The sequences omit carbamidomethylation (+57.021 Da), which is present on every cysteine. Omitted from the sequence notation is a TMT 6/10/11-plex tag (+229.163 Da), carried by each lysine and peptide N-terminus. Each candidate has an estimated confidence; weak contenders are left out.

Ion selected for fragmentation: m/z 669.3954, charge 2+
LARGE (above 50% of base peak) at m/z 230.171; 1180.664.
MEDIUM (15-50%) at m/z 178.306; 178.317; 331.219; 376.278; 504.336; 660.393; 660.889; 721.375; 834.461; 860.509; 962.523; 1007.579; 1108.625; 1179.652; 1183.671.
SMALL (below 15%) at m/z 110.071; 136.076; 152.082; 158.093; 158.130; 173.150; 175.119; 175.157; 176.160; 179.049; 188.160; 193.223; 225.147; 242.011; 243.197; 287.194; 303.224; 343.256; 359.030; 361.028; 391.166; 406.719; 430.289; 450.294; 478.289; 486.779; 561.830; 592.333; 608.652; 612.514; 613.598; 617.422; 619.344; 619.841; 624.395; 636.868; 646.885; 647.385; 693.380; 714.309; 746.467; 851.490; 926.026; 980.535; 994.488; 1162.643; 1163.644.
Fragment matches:
| m/z | ion |
|---|---|
| 376.278 | y(1) +K |
| 504.336 | y(2) +Q |
| 617.422 | y(3) +L |
| 746.467 | y(4) +E |
| 860.509 | y(5) +N |
| 1007.579 | y(6) +F |
| 331.219 | b(1) +T |
| 478.289 | b(2) +F |
| 592.333 | b(3) +N |
| 721.375 | b(4) +E |
| 834.461 | b(5) +L |
| 962.523 | b(6) +Q |
| 303.224 | a(1) |
| 450.294 | a(2) |
| 693.380 | a(4) |
| 660.393 | p-H2O^2 |
| 660.889 | p-NH3^2 |
| 391.166 | internal-FNE |
| 230.171 | tag ion |
Leading candidate: TFNELQK [0.99]
Mods: only the fixed ones
Formula: C55[13C]8H102N12[15N]2O17
Backbone bonds with an ion: 6 of 6
Precursor neutral mass: 1336.776 Da
Residues the ladder does not order: none

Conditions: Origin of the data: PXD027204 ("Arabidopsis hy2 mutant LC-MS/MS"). The material is from Arabidopsis thaliana. Recorded for this sample: strain: Col-4; material: seedlings; genotype: wild type; medium: half-strength Murashige and Skoog, 1% sucrose, agar; fraction: 5. Digestion protease: trypsin. MS/MS on Orbitrap Fusion Lumos, fragmentation by HCD.